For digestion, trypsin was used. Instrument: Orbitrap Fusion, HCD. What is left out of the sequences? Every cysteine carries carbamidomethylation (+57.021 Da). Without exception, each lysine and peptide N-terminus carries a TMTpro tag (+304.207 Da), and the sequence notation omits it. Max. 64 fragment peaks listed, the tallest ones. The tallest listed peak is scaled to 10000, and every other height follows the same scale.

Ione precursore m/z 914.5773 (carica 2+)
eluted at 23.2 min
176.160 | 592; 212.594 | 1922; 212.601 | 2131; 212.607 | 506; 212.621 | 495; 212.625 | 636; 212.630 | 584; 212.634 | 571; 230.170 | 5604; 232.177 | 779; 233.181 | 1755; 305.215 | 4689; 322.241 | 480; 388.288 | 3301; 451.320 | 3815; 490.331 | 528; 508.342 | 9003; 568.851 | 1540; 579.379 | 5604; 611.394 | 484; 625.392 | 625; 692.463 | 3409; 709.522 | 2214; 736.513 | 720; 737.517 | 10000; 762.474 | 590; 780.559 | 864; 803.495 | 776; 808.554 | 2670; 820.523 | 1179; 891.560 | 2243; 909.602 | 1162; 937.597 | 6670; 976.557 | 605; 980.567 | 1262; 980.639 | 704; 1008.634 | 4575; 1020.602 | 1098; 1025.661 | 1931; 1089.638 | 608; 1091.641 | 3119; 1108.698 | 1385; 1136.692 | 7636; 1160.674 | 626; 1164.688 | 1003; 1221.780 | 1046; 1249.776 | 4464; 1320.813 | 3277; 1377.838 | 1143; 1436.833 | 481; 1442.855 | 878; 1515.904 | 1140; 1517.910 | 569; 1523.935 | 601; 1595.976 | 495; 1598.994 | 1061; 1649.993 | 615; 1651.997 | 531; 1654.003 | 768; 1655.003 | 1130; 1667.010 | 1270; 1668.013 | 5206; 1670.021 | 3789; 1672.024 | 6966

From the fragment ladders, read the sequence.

Precursor neutral mass is 1827.140 Da (m/z 914.5773, charge state 2+).

Beginning at water plus a proton (19.018), read the y ions from the C-terminus:
y1 451.320: +432.302 = K(+304.21)
y2 508.342: +57.022 = G
y3 579.379: +71.037 = A
y4 692.463: +113.084 = L/I
y5 820.523: +128.060 = Q
y6 891.560: +71.037 = A
y7 1020.602: +129.042 = E
y8 1091.641: +71.039 = A
Gap between the last y ion and the whole peptide (MH+): 736.51 = K(+304.21) with the terminal +304.21

b series | from N-terminus | start H+ (1.007):
b1 737.517: +736.510 = K(+304.21) with the terminal +304.21
b2 808.554: +71.037 = A
b3 937.597: +129.043 = E
b4 1008.634: +71.037 = A
b5 1136.692: +128.058 = Q
b6 1249.776: +113.084 = L/I
b7 1320.813: +71.037 = A
b8 1377.838: +57.025 = G
Last b -> MH+ - H2O (whole peptide): 432.30 = K(+304.21)

For the matched peptide, KAEAQIAGK, the calculated mass is 1827.140 Da. Note that the steps do not separate L from I.

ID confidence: 99%
Peak assignments: 305.215 is whole tag, 451.320 is y1, 490.331 is y2-H2O, 508.342 is y2, 568.851 is b5^2, 579.379 is y3, 625.392 is b6^2, 692.463 is y4, 709.522 is a1, 737.517 is b1, 780.559 is a2, 803.495 is y5-NH3, 808.554 is b2, 820.523 is y5, 891.560 is y6, 909.602 is a3, 937.597 is b3, 980.639 is a4, 1008.634 is b4, 1020.602 is y7, 1091.641 is y8, 1108.698 is a5, 1136.692 is b5, 1221.780 is a6, 1249.776 is b6, 1320.813 is b7, 1377.838 is b8